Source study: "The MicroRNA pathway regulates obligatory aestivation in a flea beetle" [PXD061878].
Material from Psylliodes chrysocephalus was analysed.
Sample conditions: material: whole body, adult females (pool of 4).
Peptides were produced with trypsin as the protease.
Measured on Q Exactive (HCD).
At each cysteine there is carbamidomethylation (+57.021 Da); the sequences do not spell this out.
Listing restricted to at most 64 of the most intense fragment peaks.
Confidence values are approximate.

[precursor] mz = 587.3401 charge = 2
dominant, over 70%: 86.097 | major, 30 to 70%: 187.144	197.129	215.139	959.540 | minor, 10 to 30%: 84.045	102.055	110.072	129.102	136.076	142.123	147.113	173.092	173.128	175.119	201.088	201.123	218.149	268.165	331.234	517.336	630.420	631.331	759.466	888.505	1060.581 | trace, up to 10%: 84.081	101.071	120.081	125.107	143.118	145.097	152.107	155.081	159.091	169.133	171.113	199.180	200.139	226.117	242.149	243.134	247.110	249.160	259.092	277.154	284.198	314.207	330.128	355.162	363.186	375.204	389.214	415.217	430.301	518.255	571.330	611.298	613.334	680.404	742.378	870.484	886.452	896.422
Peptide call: LTAEEISVLAK
Confidence: very high
Not ruled out: -
Formula: C52H92N12O18
Theoretical neutral mass: 1172.6653 Da
Error: +0.3 ppm
Intensity explained: 71%
Bonds covered: 10 of 10
Protein: Tropomodulin (PSYICH_LOCUS10988, A0A9P0GF19)
Protein positions: 65-75
Protein's organism: Psylliodes chrysocephalus
Precursor neutral mass: 1172.666 Da
Residues whose order the peaks leave open: none
What each peak is: 86.097 imm(L/I) | 187.144 a2 | 959.540 y9 | 215.139 b2 | 197.129 b2-H2O | 888.505 y8 | 759.466 y7 | 268.165 b3-H2O | 201.123 y2-NH3 | 173.092 TA internal | 517.336 y5 | 147.113 y1 | 331.234 y3 | 630.420 y6 | 129.102 y1-H2O | 1060.581 y10 | 201.088 AE internal | 102.055 imm(E) | 84.045 imm(E-H2O) | 218.149 y2 | 145.097 TA-CO internal | 84.081 imm(K-NH3) | 330.128 AEE internal | 430.301 y4 | 284.198 VLA internal | 155.081 TA-H2O internal | 259.092 EE internal | 314.207 y3-NH3 | 415.217 b4 | 243.134 EI internal | 200.139 y2-H2O | 870.484 y8-H2O